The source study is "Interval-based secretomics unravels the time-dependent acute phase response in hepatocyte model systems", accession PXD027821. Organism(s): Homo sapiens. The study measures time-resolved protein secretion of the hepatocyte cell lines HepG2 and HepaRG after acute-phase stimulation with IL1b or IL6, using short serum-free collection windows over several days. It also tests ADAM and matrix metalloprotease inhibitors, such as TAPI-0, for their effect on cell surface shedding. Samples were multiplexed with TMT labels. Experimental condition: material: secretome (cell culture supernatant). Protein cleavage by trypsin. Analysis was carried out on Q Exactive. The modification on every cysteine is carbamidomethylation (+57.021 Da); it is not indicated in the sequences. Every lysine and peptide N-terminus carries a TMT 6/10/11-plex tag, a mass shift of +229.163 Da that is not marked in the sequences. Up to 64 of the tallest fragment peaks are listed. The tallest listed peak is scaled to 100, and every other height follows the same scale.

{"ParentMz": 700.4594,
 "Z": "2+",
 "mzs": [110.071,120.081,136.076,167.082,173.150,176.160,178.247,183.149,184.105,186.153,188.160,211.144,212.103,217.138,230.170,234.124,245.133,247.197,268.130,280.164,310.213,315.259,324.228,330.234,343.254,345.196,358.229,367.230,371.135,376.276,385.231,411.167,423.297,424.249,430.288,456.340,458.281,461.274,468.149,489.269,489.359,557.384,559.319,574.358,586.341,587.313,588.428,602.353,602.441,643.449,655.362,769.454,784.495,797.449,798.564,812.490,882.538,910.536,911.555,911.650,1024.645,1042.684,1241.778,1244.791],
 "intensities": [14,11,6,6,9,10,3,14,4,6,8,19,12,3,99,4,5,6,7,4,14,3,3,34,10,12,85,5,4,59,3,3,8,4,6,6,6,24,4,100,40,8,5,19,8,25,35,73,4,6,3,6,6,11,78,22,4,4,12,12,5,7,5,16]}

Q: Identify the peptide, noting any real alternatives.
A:
  QMLPIVLK (confidence 99%)

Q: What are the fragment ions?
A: 183.15 is internal LP-CO, 211.14 is internal LP, 217.14 is internal ML-CO, 230.17 is cleaved tag, 245.13 is internal ML, 310.21 is internal PIV, 324.23 is internal LPI, 330.23 is a1, 358.23 is b1, 376.28 is y1, 423.30 is internal LPIV, 461.27 is a2, 489.27 is b2, 489.36 is y2, 574.36 is a3, 588.43 is y3, 602.35 is b3, 784.50 is a5, 798.56 is y5, 812.49 is b5, 911.56 is b6, 911.65 is y6, 1024.65 is b7, 1042.68 is y7